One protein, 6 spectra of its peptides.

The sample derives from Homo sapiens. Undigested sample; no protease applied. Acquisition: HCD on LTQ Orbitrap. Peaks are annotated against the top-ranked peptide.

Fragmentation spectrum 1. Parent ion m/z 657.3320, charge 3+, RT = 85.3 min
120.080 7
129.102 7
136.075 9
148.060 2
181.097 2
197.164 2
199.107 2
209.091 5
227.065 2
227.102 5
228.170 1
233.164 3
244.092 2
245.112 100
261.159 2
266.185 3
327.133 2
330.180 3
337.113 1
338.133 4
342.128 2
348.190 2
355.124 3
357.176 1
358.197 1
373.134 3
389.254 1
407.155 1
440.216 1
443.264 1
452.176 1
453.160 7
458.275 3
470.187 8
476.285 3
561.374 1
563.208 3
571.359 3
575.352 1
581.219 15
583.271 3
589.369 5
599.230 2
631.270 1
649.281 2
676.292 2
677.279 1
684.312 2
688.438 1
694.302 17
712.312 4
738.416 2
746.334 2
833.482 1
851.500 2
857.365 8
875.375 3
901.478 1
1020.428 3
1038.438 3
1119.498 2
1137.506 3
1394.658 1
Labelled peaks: 148.060 (y1), 245.112 (y2), 358.197 (y3), 833.482 (y7), 227.102 (b2), 599.230 (b5), 712.312 (b6), 875.375 (b7), 1038.438 (b8), 1137.506 (b9), 209.091 (b2-H2O), 338.133 (b3-H2O), 453.160 (b4-H2O), 581.219 (b5-H2O), 694.302 (b6-H2O), 857.365 (b7-H2O), 1020.428 (b8-H2O), 1119.498 (b9-H2O), 1394.658 (b11-H2O), 199.107 (a2), 228.170 (int. VK), 233.164 (int. FL-CO), 244.092 (int. DQ), 261.159 (int. FL), 327.133 (int. YY), 330.180 (int. FLS-H2O), 342.128 (int. PED), 348.190 (int. FLS), 355.124 (int. EDQ-H2O), 357.176 (int. DQL), 373.134 (int. EDQ), 389.254 (int. KFL), 440.216 (int. LYY), 470.187 (int. PEDQ), 476.285 (int. KFLS), 583.271 (int. PEDQL), 746.334 (int. PEDQLY), 120.080 (imm F), 136.075 (imm Y)
Interpretation: EPEDQLYYVKFLSLPE
Reliability: near certain

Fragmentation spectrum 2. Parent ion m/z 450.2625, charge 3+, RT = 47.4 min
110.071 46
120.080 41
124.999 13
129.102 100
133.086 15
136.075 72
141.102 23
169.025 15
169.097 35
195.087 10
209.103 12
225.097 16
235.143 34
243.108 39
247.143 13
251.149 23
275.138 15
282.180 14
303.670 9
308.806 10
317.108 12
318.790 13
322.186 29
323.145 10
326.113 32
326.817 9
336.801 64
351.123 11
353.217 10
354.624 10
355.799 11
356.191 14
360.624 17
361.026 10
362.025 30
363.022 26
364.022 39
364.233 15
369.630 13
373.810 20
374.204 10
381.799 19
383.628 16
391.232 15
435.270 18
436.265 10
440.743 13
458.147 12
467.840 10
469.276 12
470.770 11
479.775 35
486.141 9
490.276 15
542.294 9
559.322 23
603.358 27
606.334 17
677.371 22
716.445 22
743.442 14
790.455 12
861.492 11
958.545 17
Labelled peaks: 243.108 (y2), 356.191 (y3), 469.276 (y4), 235.143 (y4++), 606.334 (y5), 303.670 (y5++), 677.371 (y6), 790.455 (y7), 861.492 (y8), 958.545 (y9), 479.775 (y9++), 391.232 (b3), 559.322 (b5), 743.442 (b7), 225.097 (y2-H2O), 470.770 (y9-H2O++), 275.138 (b2-NH3), 374.204 (b3-NH3), 542.294 (b5-NH3), 282.180 (int. PAI), 322.186 (int. IAH), 353.217 (int. PAIA), 364.233 (int. HLI), 435.270 (int. IAHL), 490.276 (int. PAIAH), 603.358 (int. PAIAHL), 110.071 (imm H), 136.075 (imm Y)
Interpretation: KYVPAIAHLIHS
Reliability: near certain

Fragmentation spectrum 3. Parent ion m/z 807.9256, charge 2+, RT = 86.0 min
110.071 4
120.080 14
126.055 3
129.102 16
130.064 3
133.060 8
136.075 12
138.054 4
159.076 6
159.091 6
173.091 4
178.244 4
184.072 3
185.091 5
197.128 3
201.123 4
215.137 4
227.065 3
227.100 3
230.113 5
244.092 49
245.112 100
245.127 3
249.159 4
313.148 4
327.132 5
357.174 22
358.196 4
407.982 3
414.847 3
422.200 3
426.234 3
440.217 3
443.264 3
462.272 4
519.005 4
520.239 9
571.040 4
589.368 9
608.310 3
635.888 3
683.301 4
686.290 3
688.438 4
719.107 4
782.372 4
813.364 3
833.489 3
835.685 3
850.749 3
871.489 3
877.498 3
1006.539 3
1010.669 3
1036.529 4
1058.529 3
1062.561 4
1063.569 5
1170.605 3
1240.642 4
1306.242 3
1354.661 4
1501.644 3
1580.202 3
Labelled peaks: 245.112 (y2), 358.196 (y3), 244.092 (b2), 357.174 (b3), 520.239 (b4), 683.301 (b5), 782.372 (b6), 1170.605 (b9), 227.100 (y2-H2O), 227.065 (b2-NH3), 201.123 (int. LS), 327.132 (int. YY), 440.217 (int. LYY), 120.080 (imm F), 136.075 (imm Y)
Interpretation: DQLYYVKFLSLPE
Reliability: near certain

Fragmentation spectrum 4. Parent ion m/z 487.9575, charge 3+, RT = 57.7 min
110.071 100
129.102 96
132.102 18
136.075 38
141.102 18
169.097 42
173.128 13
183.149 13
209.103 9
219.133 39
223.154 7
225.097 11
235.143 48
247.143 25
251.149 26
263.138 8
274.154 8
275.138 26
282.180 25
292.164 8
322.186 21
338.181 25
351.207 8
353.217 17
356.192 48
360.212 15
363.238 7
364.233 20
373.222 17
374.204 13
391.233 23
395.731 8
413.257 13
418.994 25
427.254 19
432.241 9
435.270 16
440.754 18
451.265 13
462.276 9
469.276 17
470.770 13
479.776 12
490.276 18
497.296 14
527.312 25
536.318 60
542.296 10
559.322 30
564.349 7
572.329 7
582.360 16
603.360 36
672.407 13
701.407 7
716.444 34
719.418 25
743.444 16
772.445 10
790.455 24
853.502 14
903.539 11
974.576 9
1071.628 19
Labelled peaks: 132.102 (y1), 219.133 (y2), 356.192 (y3), 469.276 (y4), 235.143 (y4++), 582.360 (y5), 719.418 (y6), 360.212 (y6++), 790.455 (y7), 395.731 (y7++), 903.539 (y8), 974.576 (y9), 1071.628 (y10), 536.318 (y10++), 292.164 (b2), 391.233 (b3), 559.322 (b5), 672.407 (b6), 743.444 (b7), 440.754 (b8++), 497.296 (b9++), 338.181 (y3-H2O), 451.265 (y4-H2O), 564.349 (y5-H2O), 701.407 (y6-H2O), 351.207 (y6-H2O++), 772.445 (y7-H2O), 527.312 (y10-H2O++), 274.154 (b2-H2O), 275.138 (b2-NH3), 373.222 (b3-H2O), 374.204 (b3-NH3), 542.296 (b5-NH3), 432.241 (b8-NH3++), 363.238 (a3), 141.102 (int. PA-CO), 169.097 (int. PA), 209.103 (int. AH), 223.154 (int. HL-CO), 225.097 (int. HS), 251.149 (int. HL), 263.138 (int. YV), 282.180 (int. PAI), 322.186 (int. IAH), 353.217 (int. PAIA), 364.233 (int. HLI), 435.270 (int. IAHL), 490.276 (int. PAIAH), 603.360 (int. PAIAHL), 110.071 (imm H), 136.075 (imm Y)
Interpretation: KYVPAIAHLIHSL
Reliability: near certain

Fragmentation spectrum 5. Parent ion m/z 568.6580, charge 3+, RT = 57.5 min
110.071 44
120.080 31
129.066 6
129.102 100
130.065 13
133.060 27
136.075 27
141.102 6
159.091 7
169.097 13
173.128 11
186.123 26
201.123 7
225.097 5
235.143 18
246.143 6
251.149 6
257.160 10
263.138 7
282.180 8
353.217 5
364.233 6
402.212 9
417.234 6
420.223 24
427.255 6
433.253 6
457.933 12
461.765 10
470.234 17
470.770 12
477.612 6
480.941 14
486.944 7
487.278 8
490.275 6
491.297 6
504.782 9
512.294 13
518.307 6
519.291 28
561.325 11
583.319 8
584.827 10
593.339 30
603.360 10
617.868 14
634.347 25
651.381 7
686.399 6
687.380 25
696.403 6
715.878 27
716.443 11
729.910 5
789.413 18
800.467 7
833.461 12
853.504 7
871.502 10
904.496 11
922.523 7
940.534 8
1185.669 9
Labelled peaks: 133.060 (y1), 246.143 (y2), 470.234 (y4), 583.319 (y5), 696.403 (y6), 833.461 (y7), 417.234 (y7++), 904.496 (y8), 1185.669 (y11), 593.339 (y11++), 129.066 (b2), 257.160 (b3), 420.223 (b4), 519.291 (b5), 687.380 (b7), 800.467 (b8), 871.502 (b9), 504.782 (b10++), 561.325 (b11++), 617.868 (b12++), 686.399 (b13++), 729.910 (b14++), 584.827 (y11-NH3++), 120.080 (b3-H2O++), 402.212 (b4-H2O), 491.297 (a5), 141.102 (int. PA-CO), 169.097 (int. PA), 173.128 (int. SL-CO), 186.123 (int. GK), 201.123 (int. SL), 225.097 (int. HS), 235.143 (int. YV-CO), 251.149 (int. HL), 263.138 (int. YV), 282.180 (int. PAI), 353.217 (int. PAIA), 364.233 (int. HLI), 490.275 (int. PAIAH), 603.360 (int. PAIAHL), 110.071 (imm H), 136.075 (imm Y)
Interpretation: AGKYVPAIAHLIHSLN
Reliability: near certain

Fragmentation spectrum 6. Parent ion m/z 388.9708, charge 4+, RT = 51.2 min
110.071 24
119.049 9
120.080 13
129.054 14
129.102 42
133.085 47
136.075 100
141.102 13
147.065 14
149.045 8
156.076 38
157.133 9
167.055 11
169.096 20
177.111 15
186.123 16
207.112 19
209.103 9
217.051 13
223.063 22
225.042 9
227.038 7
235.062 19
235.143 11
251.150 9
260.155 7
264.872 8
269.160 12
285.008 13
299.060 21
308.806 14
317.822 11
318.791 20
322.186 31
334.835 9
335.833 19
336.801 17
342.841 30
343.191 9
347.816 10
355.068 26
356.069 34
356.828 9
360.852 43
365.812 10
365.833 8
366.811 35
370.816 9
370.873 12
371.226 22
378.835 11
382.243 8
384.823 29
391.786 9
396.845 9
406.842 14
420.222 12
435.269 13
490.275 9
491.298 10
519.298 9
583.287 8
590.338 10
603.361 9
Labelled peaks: 156.076 (y1), 269.160 (y2), 382.243 (y3), 519.298 (y4), 260.155 (y4++), 590.338 (y5), 235.143 (y6+++), 420.222 (b4), 583.287 (b5), 251.150 (y2-H2O), 207.112 (a2), 322.186 (int. IAH), 435.269 (int. IAHL), 490.275 (int. PAIAH), 603.361 (int. PAIAHL), 110.071 (imm H), 136.075 (imm Y)
Interpretation: YAGKYVPAIAHLIH
Reliability: near certain

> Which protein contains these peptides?
Probable serine carboxypeptidase CPVL (CPVL, Q9H3G5).

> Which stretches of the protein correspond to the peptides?
YAGKYVPAIAHLIH (205-218), AGKYVPAIAHLIHSLN (206-221), KYVPAIAHLIHS (208-219), KYVPAIAHLIHSL (208-220), EPEDQLYYVKFLSLPE (322-337), DQLYYVKFLSLPE (325-337).

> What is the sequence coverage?
Sequence coverage is 7% (33 of 476 residues).